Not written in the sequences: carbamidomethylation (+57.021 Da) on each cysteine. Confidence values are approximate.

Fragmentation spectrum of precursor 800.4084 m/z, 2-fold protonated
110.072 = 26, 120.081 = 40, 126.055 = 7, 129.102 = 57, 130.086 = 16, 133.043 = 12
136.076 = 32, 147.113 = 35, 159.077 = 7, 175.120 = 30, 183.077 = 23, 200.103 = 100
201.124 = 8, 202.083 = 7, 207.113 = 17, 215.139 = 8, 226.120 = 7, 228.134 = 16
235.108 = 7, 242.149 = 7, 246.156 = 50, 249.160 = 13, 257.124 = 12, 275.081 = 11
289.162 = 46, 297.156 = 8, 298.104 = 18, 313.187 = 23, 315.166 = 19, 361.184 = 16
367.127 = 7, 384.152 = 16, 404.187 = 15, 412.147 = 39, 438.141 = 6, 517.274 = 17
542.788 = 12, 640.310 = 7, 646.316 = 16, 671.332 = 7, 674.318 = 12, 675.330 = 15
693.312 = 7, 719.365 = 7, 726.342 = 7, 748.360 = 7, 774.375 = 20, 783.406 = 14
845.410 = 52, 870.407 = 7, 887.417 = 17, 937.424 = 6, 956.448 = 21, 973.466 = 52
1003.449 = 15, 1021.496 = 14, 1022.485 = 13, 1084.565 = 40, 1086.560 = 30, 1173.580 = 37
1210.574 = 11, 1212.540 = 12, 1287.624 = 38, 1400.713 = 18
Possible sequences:
#1 AQLNSLQAQEIDNR (99%)
Modified residues: none
Calculated mass: 1598.8012 Da
Error: +0.6 ppm
Matched intensity: 47%
Protein match: Coiled-coil protein (GL50803_009493, A8B524)
Position in protein: 391-404
Taxon: Giardia intestinalis
Interpreted peaks:
200.103: b2
973.466: y8
845.410: y7
289.162: y2
1287.624: y11
1173.580: y10
1086.560: y9
175.120: y1
183.077: b2-NH3
313.187: b3
956.448: y8-NH3
774.375: y6
315.166: internal LNS
1400.713: y12
517.274: y4
646.316: y5
228.134: internal LN
404.187: y3
201.124: internal SL
297.156: internal LNS-H2O
242.149: internal QL
202.083: internal NS

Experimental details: Organism of origin: Giardia lamblia ATCC 50803. Sample conditions: material: trophozoite cells; medium: TYI-S-33; strain: WB-C6; genotype: parental, metronidazole sensitive. The digesting enzyme was trypsin. Which instrument and fragmentation? Q Exactive Plus and HCD.